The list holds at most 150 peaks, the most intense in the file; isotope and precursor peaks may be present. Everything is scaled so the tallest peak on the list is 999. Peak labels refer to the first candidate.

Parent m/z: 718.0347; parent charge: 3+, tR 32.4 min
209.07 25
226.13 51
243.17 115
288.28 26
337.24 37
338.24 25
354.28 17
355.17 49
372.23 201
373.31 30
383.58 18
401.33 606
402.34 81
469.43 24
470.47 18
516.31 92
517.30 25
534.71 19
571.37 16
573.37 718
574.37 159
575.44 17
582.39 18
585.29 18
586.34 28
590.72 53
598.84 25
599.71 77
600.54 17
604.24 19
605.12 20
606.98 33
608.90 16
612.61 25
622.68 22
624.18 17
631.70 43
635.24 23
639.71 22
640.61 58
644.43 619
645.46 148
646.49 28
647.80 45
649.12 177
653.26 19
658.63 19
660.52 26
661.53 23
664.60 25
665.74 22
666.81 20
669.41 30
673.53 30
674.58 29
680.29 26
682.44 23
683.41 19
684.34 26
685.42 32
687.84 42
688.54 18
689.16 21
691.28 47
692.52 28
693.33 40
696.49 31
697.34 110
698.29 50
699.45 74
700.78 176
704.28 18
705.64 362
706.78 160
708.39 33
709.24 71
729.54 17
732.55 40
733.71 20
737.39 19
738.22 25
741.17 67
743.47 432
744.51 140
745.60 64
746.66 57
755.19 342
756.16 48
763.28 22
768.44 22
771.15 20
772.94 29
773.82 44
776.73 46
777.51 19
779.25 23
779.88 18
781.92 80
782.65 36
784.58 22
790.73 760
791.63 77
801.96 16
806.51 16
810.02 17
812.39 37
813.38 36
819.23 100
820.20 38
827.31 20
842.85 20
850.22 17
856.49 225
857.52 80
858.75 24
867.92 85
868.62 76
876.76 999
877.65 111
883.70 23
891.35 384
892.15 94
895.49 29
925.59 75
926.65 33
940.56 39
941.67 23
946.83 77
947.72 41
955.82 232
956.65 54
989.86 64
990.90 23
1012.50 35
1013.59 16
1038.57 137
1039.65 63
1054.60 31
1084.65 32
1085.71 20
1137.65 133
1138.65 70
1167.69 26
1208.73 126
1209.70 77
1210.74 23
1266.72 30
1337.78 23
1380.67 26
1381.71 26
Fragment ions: 876.76 is b16(2+), 790.73 is b14(2+), 573.37 is y5, 644.43 is y6, 401.33 is y3, 743.47 is y7, 891.35 is y16(2+), 705.64 is b12(2+), 755.19 is b13(2+), 955.82 is y17(2+), 856.49 is y8, 372.23 is b3, 649.12 is b11(2+), 574.37 is y5 13C, 645.46 is y6 13C, 744.51 is y7 13C, 243.17 is b2, 697.34 is b6, 819.23 is b15(2+), 516.31 is y4, 402.34 is y3 13C, 857.52 is y8 13C, 226.13 is b2-17, 698.29 is b6 13C, 355.17 is b3-17, 940.56 is b8, 606.98 is y11(2+), 1084.65 is y10, 373.31 is b3 13C, 517.30 is y4 13C, 941.67 is b8 13C, 1085.71 is y10 13C
Likeliest peptide: NQEPVEKDKEVLVAGDPER 99%
PTMs: none
Elemental formula: C91H150N26O34
Precursor error: +0.7 ppm
Share of listed intensity explained: 62%
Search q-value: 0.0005
Protein match: Malate dehydrogenase (CGI_10025422, K1R109)
Position in protein: 283-301
Measured neutral mass: 2151.082 Da

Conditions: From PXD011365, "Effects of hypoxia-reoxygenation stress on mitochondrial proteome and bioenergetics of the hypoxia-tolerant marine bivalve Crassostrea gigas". The origin of the sample is Magallana gigas. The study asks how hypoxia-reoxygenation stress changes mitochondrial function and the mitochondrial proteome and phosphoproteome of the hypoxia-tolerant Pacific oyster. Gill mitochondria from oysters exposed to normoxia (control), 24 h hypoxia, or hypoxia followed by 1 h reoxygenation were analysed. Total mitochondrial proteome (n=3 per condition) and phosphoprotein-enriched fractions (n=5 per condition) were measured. Sample details: material: gill mitochondria. Digestion of the proteins employed trypsin. These are CID spectra. MS2 resolution: low (0.5 m/z tolerance).